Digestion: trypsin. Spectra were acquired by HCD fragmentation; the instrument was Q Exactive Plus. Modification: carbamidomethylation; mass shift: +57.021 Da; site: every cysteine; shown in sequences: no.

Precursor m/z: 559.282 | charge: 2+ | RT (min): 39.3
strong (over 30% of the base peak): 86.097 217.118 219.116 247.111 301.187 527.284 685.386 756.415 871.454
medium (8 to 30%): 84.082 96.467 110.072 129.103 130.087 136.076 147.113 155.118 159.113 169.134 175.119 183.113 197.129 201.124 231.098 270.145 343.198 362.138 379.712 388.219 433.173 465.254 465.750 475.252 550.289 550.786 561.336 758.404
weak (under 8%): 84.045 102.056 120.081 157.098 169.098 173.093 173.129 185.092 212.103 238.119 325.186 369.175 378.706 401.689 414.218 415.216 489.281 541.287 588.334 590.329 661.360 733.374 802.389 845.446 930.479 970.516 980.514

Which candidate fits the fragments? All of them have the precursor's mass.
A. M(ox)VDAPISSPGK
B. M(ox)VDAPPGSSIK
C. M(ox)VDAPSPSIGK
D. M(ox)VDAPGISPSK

Candidate A, M(ox)VDAPISSPGK.

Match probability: 99%
Annotated peaks:
* 147.11 = y1
* 301.19 = y3
* 388.22 = y4
* 475.25 = y5
* 588.33 = y6
* 685.39 = y7
* 343.20 = y7²⁺
* 871.45 = y9
* 970.52 = y10
* 247.11 = b2
* 362.14 = b3
* 433.17 = b4
* 129.10 = y1-H2O
* 130.09 = y1-NH3
* 183.11 = b2-CH4SO
* 369.18 = b4-CH4SO
* 219.12 = a2
* 527.28 = prec-CH4SO²⁺
* 157.10 = internal SP-CO
* 169.10 = internal AP
* 173.13 = internal IS-CO
* 185.09 = internal SP
* 201.12 = internal IS
* 84.08 = K-NH3 immonium
* 86.10 = L/I immonium